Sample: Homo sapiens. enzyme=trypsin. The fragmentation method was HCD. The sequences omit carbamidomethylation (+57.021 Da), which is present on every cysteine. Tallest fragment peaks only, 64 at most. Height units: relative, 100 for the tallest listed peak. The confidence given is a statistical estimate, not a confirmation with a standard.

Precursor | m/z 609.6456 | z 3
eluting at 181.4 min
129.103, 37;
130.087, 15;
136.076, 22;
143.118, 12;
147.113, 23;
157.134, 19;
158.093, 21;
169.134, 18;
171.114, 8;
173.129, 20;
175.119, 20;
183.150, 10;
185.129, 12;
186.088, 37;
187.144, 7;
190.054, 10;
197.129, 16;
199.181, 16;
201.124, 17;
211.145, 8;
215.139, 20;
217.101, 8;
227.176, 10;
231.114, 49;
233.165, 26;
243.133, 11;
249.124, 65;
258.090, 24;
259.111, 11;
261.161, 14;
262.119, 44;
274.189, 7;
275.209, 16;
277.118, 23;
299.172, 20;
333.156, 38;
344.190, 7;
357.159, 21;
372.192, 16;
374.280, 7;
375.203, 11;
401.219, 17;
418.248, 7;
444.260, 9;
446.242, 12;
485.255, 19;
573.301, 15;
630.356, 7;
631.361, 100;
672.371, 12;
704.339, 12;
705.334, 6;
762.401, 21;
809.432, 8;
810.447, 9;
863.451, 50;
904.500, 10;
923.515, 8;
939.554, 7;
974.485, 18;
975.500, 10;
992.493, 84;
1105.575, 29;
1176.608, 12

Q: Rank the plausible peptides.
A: EFLFNAIETMPCVKK
Posterior probability: 99%

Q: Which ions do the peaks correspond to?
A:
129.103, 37 y1-H2O;
130.087, 15 y1-NH3;
136.076, 22 unassigned;
143.118, 12 unassigned;
147.113, 23 y1;
157.134, 19 unassigned;
158.093, 21 unassigned;
169.134, 18 unassigned;
171.114, 8 unassigned;
173.129, 20 unassigned;
175.119, 20 unassigned;
183.150, 10 unassigned;
185.129, 12 unassigned;
186.088, 37 unassigned;
187.144, 7 unassigned;
190.054, 10 unassigned;
197.129, 16 unassigned;
199.181, 16 unassigned;
201.124, 17 unassigned;
211.145, 8 unassigned;
215.139, 20 unassigned;
217.101, 8 unassigned;
227.176, 10 unassigned;
231.114, 49 unassigned;
233.165, 26 unassigned;
243.133, 11 unassigned;
249.124, 65 a2;
258.090, 24 unassigned;
259.111, 11 b2-H2O;
261.161, 14 unassigned;
262.119, 44 unassigned;
274.189, 7 unassigned;
275.209, 16 y2;
277.118, 23 b2;
299.172, 20 NAI internal;
333.156, 38 FNA internal;
344.190, 7 unassigned;
357.159, 21 PCV internal;
372.192, 16 b3-H2O;
374.280, 7 y3;
375.203, 11 LFN internal;
401.219, 17 unassigned;
418.248, 7 unassigned;
444.260, 9 unassigned;
446.242, 12 LFNA internal;
485.255, 19 PCVK internal;
573.301, 15 unassigned;
630.356, 7 unassigned;
631.361, 100 y5;
672.371, 12 unassigned;
704.339, 12 b6-H2O;
705.334, 6 unassigned;
762.401, 21 y6;
809.432, 8 unassigned;
810.447, 9 unassigned;
863.451, 50 y7;
904.500, 10 unassigned;
923.515, 8 unassigned;
939.554, 7 unassigned;
974.485, 18 y8-H2O;
975.500, 10 unassigned;
992.493, 84 y8;
1105.575, 29 y9;
1176.608, 12 y10

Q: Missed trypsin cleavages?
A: 1, C-terminal to K14.

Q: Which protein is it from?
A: Ribonucleoside-diphosphate reductase subunit M2 (RRM2, P31350), residues 191 to 205.

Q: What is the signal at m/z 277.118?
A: The signal at m/z 277.118 is annotated b2: the first 2 residues (EF), charge 1+.

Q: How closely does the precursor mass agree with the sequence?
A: Error in ppm: +2.4 (calculated m/z 609.6442).